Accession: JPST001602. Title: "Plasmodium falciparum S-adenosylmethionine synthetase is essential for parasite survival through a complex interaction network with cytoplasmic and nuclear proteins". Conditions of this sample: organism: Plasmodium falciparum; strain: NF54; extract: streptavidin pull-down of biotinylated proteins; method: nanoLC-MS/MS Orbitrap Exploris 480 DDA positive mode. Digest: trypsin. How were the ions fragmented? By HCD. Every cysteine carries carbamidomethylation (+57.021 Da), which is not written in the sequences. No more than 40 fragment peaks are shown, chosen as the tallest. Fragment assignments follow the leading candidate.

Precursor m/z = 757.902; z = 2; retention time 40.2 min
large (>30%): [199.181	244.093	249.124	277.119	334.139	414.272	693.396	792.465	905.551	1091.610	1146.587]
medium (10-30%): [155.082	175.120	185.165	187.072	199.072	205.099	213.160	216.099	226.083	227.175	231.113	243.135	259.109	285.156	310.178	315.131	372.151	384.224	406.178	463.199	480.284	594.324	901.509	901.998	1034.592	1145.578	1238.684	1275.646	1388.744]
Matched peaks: 310.18 = y2; 480.28 = y4; 594.32 = y5; 693.40 = y6; 792.47 = y7; 905.55 = y8; 1034.59 = y9; 1091.61 = y10; 1238.68 = y11; 277.12 = b2; 259.11 = b2-H2O; 406.18 = b3-H2O; 463.20 = b4-H2O; 249.12 = a2; 185.17 = internal LV-CO; 187.07 = internal GE; 205.10 = internal FG; 213.16 = internal LV; 243.14 = internal EL; 285.16 = internal VNA; 334.14 = internal FGE; 384.22 = internal VVNA
Likeliest peptide: EFFGELVVNAVYK (high)
PTMs: none
Calculated monoisotopic mass: 1513.7817 Da
Matched intensity: 58%
Order not shown by the fragments: E1-F2, A10-V11, Y12-K13